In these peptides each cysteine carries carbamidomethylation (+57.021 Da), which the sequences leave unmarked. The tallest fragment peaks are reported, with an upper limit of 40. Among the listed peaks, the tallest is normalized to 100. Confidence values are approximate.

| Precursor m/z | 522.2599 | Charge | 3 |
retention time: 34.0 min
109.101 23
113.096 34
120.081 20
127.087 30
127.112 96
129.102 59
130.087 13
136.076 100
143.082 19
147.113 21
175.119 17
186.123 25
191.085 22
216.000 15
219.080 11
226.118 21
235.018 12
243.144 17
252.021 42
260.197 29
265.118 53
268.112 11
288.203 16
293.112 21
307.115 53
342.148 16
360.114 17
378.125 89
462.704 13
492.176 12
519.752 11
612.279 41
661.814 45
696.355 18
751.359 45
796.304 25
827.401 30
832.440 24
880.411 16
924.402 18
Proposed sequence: [Carbamyl]-AKVGELKDDDFER (high, 99%)
Mods: carbamylation on the N-terminus
Calculated monoisotopic mass: 1563.7529 Da
Precursor error: +3.2 ppm
Explained intensity: 18%
Bond coverage: 6 of 12
Protein: Dual specificity mitogen-activated protein kinase kinase 2 (MAP2K2, P36507)
Position in protein: 62-74
Organism: Homo sapiens
Measured neutral mass: 1563.758 Da
Stretches of unproven order: A1-K2, G4-L6, F11-E12
Marked peaks: y11(2+) (661.814) | y10(2+) (612.279) | y6 (796.304) | y3(2+) (226.118) | imm F (120.081) | y7 (924.402) | b2 (243.144) | y1 (175.119) | y7(2+) (462.704)

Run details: organism=Homo sapiens. Sample details: strain: LoVo. Protease: trypsin. MS/MS fragmentation: HCD.